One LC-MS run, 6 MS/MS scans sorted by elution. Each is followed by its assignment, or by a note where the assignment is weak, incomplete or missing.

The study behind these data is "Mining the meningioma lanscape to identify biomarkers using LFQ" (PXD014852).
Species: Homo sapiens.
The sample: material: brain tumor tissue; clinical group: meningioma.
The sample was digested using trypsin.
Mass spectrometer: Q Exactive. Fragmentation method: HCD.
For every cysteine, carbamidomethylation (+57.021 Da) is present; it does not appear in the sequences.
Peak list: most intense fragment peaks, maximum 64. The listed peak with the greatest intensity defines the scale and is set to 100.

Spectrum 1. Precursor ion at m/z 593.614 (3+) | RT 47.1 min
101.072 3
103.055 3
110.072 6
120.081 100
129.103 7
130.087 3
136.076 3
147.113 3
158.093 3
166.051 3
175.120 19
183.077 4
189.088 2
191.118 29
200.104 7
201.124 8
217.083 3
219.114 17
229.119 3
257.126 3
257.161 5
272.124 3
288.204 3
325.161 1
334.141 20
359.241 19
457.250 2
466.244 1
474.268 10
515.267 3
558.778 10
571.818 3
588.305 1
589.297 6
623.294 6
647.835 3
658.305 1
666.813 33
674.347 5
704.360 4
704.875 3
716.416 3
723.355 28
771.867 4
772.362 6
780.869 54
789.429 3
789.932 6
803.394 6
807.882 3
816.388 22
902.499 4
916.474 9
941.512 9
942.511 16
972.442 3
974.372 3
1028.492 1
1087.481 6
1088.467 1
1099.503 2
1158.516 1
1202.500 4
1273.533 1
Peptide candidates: no peptide assigned

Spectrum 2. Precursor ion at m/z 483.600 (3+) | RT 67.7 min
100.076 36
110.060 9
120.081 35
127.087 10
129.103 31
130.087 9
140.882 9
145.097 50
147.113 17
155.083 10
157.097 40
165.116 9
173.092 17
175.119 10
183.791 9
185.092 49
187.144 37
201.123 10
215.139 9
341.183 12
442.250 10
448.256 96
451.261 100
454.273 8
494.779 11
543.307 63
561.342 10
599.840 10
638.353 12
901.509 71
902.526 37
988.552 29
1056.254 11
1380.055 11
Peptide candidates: no peptide assigned

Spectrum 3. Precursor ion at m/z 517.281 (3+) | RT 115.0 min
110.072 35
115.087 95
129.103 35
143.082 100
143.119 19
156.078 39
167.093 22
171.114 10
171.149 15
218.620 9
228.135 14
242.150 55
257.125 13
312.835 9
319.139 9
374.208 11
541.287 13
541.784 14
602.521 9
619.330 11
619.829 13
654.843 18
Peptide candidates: no confident match

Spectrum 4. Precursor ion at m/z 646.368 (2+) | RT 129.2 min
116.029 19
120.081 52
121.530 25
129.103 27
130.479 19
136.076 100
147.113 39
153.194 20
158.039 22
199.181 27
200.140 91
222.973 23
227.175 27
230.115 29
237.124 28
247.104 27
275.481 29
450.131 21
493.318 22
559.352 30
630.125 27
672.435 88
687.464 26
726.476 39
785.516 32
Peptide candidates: unknown

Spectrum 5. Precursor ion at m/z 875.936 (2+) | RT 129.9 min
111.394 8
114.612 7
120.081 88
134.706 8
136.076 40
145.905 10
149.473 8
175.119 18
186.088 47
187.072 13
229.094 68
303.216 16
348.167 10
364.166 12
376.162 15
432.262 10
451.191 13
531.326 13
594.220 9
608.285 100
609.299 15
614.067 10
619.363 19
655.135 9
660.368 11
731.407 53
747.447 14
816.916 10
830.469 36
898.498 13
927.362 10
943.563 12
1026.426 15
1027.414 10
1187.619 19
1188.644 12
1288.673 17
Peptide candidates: no confident match

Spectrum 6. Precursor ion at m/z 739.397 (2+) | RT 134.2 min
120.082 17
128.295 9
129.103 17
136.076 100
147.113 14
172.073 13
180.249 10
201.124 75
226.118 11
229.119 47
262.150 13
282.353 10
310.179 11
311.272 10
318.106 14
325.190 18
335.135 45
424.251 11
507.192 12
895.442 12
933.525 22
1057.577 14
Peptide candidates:
* NGYPIPQVIWYK: high
Mods: none
Assignments:
136.076 imm. Y
335.135 b_3
933.525 y_7
325.190 PQV internal
129.103 y_1-H2O
318.106 b_3-NH3
147.113 y_1
172.073 b_2
226.118 PQ internal
310.179 y_2